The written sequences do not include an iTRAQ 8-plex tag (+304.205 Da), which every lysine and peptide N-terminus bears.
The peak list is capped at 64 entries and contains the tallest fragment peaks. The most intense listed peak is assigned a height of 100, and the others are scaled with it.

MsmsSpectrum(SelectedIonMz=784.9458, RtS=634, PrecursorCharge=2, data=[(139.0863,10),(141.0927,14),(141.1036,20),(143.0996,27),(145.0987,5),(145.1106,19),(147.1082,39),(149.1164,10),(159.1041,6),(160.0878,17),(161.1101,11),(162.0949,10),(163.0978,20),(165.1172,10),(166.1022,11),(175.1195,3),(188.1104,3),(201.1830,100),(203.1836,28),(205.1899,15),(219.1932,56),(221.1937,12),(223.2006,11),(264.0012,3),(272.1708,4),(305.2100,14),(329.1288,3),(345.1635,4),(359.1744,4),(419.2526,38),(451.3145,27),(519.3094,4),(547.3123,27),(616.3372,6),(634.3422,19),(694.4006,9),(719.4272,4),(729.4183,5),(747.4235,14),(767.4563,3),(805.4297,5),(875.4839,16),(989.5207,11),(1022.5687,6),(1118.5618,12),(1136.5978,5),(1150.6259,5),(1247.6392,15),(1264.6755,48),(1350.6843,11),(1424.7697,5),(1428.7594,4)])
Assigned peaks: y1+ = 451.3145, y3+ = 694.4006, y6+ = 1022.5687, y7+ = 1150.6259, b1+ = 419.2526, b2+ = 547.3123, b3+ = 634.3422, b4+ = 747.4235, b5+ = 875.4839, b6+ = 989.5207, b7+ = 1118.5618, y4-NH3+ = 805.4297, b3-H2O+ = 616.3372, b4-H2O+ = 729.4183, a2+ = 519.3094, a4+ = 719.4272, whole tag = 305.2100
Best match: NQSLQNEK
Match confidence: 0.99
Modifications: only the fixed ones | Formula: C52[13C]14H113N19[15N]2O22 | Cleavages seen: 7 of 7 | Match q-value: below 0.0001 | Order not shown by the fragments: none

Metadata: In terms of species, the sample is from Acanthochromis polyacanthus. The sample: material: whole brain; time: juvenile, 5 weeks old; extract: protein, tryptic peptides, SCX fractionated; mixed channels: control and elevated CO2 (short-term, long-term, inter-generational) for sensitive and tolerant parental phenotypes. The proteins were cleaved with trypsin. The spectra were recorded on Q Exactive HF.